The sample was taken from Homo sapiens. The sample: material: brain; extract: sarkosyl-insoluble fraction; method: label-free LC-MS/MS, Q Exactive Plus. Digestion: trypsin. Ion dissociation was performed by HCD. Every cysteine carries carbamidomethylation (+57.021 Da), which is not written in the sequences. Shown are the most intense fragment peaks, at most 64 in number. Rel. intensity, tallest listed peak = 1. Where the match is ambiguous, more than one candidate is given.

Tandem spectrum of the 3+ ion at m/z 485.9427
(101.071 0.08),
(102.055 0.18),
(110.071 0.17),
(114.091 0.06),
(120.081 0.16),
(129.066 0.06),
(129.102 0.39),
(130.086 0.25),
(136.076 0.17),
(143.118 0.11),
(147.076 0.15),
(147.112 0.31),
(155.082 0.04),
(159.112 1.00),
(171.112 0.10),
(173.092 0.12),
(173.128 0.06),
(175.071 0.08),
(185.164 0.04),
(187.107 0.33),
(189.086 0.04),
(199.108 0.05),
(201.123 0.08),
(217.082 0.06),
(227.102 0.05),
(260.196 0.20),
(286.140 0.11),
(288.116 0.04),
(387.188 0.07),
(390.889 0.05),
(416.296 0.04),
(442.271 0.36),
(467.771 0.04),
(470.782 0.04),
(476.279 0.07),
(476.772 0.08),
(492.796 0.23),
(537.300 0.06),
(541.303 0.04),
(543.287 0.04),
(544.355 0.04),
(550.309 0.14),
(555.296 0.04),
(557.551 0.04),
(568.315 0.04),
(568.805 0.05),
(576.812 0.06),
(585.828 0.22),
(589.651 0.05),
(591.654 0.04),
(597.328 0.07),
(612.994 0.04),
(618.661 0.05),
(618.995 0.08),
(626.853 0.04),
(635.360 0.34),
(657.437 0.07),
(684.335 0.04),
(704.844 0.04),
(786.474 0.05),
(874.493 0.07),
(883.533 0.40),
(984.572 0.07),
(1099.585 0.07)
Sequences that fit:
- SVVADTPELQRIK (0.99)
Mods: none
Calculated mass: 1454.8093 Da
Backbone bonds with an ion: 11 of 12
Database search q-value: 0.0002
Taxon: Homo sapiens
Specificity: one end was not made by the enzyme
Assigned peaks:
147.112,y1
260.196,y2
416.296,y3
544.355,y4
657.437,y5
786.474,y6
883.533,y7
442.271,y7++
984.572,y8
492.796,y8++
550.309,y9++
585.828,y10++
390.889,y10+++
635.360,y11++
187.107,b2
129.102,y1-H2O
130.086,y1-NH3
541.303,y9-H2O++
626.853,y11-NH3++
159.112,a2
143.118,int. VA-CO
171.112,int. VA
189.086,int. DT-CO
199.108,int. TP
217.082,int. DT
227.102,int. PE
286.140,int. VAD
288.116,int. ADT
387.188,int. VADT
101.071,imm Q
102.055,imm E